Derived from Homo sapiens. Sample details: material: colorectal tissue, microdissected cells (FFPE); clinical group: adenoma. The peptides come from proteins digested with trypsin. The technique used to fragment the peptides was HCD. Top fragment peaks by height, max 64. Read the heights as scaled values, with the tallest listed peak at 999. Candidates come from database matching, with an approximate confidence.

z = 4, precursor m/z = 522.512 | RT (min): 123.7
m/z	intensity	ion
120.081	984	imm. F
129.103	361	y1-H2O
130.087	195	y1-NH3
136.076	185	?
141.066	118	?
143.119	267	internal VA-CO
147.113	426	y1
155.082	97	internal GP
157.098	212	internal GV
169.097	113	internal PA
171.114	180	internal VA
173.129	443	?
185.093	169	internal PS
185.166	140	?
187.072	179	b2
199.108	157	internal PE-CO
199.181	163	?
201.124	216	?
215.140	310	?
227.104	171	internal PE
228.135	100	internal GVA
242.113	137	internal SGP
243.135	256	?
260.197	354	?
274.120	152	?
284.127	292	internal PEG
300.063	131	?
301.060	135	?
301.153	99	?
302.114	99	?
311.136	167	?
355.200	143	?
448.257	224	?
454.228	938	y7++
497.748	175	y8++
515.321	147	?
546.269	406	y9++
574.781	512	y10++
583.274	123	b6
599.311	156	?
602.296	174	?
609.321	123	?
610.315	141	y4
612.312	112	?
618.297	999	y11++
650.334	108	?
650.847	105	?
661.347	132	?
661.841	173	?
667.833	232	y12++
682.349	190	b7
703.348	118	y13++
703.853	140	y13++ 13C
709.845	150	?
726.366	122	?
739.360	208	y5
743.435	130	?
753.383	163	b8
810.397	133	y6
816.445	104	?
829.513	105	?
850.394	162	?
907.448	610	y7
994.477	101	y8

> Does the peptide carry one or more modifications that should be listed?
Yes - carbamidomethylation on C18.

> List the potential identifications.
ADLPEGVAVSGPSPAEFC[Carbamidomethyl]RK
Estimated confidence: 0.99
Competing matches: none close

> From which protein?
Mitochondrial Rho GTPase 2 (RHOT2, Q8IXI1), residues 526 to 545.

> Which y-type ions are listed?
y1, y4, y5, y6, y7, y8, y9, y10, y11, y12 and y13.

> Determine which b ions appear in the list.
b2, b6, b7 and b8.

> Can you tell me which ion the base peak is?
m/z 618.297 represents y11++, namely the last 11 residues (SGPSPAEFCRK), charge 2+.